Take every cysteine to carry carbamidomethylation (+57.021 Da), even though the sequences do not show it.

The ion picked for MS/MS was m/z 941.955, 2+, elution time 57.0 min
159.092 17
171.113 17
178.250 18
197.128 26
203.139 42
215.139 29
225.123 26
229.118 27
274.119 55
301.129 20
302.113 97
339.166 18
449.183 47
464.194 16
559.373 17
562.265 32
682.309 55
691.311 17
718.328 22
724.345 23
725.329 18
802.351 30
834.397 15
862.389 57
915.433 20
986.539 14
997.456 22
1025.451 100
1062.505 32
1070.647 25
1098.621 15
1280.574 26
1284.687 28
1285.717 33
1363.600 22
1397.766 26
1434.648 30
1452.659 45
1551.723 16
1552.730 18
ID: DWFLYHYPSATAVELA
Posterior probability: 99%
Could also be: none in contention
Mods: none
Calculated monoisotopic mass: 1881.8938 Da
Explained intensity: 67%
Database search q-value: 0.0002
Peptide ends: one end was not made by the enzyme
Residues whose order the peaks leave open: D1-W2, P8-A10, L15-A16
What each peak is: 1025.451 is b7+, 302.113 is b2+, 862.389 is b6+, 682.309 is b11-H2O++, 274.119 is a2+, 449.183 is b3+, 1452.659 is b12+, 203.139 is y2+, 562.265 is b4+, 1434.648 is b12-H2O+, 229.118 is VE internal, 1280.574 is b10+, 997.456 is a7+, 1363.600 is b11-H2O+, 301.129 is YH internal, 725.329 is b5+, 1552.730 is b13+ M+1, 691.311 is b11++, 159.092 is Imm-W, 171.113 is AV internal, 464.194 is YHY internal, 1551.723 is b13+, 834.397 is a6+

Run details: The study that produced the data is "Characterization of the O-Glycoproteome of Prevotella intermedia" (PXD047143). The sample was obtained from Prevotella intermedia ATCC 25611 = DSM 20706. Digestion of the proteins employed trypsin. Instrument: Orbitrap Fusion Lumos.